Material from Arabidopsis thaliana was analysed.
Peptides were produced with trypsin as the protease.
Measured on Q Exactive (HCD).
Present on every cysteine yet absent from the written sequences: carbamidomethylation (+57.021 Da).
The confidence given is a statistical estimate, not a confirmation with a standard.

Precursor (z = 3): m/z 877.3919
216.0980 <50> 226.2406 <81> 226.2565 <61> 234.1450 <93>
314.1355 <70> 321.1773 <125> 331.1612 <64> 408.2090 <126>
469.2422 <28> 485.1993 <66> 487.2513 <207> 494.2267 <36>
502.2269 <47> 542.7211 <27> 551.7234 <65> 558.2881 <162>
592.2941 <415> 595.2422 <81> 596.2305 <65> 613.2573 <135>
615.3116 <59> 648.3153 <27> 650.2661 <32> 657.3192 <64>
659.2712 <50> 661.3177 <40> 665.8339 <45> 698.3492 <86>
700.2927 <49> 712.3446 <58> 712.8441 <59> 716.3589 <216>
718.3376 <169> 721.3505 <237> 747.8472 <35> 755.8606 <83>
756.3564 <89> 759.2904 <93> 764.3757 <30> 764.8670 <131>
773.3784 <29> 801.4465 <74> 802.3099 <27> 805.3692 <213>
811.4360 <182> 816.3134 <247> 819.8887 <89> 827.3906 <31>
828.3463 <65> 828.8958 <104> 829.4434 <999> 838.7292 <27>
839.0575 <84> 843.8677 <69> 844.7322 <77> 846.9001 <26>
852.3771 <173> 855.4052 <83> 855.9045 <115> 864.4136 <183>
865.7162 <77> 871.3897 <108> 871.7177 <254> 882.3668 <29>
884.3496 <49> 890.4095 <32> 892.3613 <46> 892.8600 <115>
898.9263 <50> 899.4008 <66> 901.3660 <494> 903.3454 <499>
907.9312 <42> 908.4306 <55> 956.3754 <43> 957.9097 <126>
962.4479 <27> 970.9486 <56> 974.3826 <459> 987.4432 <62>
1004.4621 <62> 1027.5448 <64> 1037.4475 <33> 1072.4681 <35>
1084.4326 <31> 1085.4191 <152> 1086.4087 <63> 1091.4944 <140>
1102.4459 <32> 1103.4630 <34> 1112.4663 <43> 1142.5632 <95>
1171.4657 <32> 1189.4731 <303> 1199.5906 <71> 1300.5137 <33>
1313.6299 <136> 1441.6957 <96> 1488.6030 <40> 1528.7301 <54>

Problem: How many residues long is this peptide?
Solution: 27 amino acid residues.

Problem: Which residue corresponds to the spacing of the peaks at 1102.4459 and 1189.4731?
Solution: The gap equals 87.0272 and corresponds to serine (S), which has a residue mass of 87.0320.

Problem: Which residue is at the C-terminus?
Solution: Lysine [K].

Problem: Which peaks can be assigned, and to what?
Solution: 234.1450 is y2 +SK, 321.1773 is y3 +S, 408.2090 is y4 +S, 592.2941 is y6 +PS, 759.2904 is y7 +S(ph), 816.3134 is y8 +G, 903.3454 is y9 +S, 974.3826 is y10 +A, 1102.4459 is y11 +Q, 551.7234 is y11^2+, 1189.4731 is y12 +S, 595.2422 is y12^2+, 659.2712 is y13^2+ +Q, 1488.6030 is y15 +GN, 802.3099 is y16^2+ +D, 901.3660 is y18^2+ +PT, 957.9097 is y19^2+ +L, 1072.4681 is y22^2+ +AGT, 331.1612 is b3 +KSD, 487.2513 is b5 +GV, 558.2881 is b6 +A, 615.3116 is b7 +G, 716.3589 is b8 +T, 829.4434 is b9 +L, 1027.5448 is b11 +PT, 1142.5632 is b12 +D, 1199.5906 is b13 +G, 1313.6299 is b14 +N, 657.3192 is b14^2+, 1441.6957 is b15 +Q, 721.3505 is b15^2+, 1528.7301 is b16 +S, 764.8670 is b16^2+, 828.8958 is b17^2+ +Q, 864.4136 is b18^2+ +A, 907.9312 is b19^2+ +S, 661.3177 is y7-H3PO4, 718.3376 is y8-H3PO4, 805.3692 is y9-H3PO4, 956.3754 is y10-H2O, 1004.4621 is y11-H3PO4, 1084.4326 is y11-H2O, 1085.4191 is y11-NH3, 542.7211 is y11-H2O^2+, 1091.4944 is y12-H3PO4, 1171.4657 is y12-H2O, 1300.5137 is y13-NH3, 650.2661 is y13-H2O^2+, 852.3771 is y18-H3PO4^2+, 892.3613 is y18-H2O^2+, 892.8600 is y18-NH3^2+, 314.1355 is b3-NH3, 469.2422 is b5-H2O, 698.3492 is b8-H2O, 811.4360 is b9-H2O, 648.3153 is b14-H2O^2+, 712.3446 is b15-H2O^2+, 755.8606 is b16-H2O^2+, 756.3564 is b16-NH3^2+, 819.8887 is b17-H2O^2+, 855.4052 is b18-H2O^2+, 855.9045 is b18-NH3^2+, 898.9263 is b19-H2O^2+, 970.9486 is b21-H3PO4^2+, 1103.4630 is b23-NH3^2+, 801.4465 is a9, 844.7322 is prec-H3PO4^3+, 871.3897 is prec-H2O^3+, 871.7177 is prec-NH3^3+, 216.0980 is int QS, 485.1993 is int PTDGN, 613.2573 is int PTDGNQ, 712.8441 is b15-H2O^2+ isotope, 908.4306 is b19^2+ isotope

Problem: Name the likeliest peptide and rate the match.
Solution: KSDGVAGTLPTDGNQSQASGS(ph)PSSSSK
Chance of being right: 0.99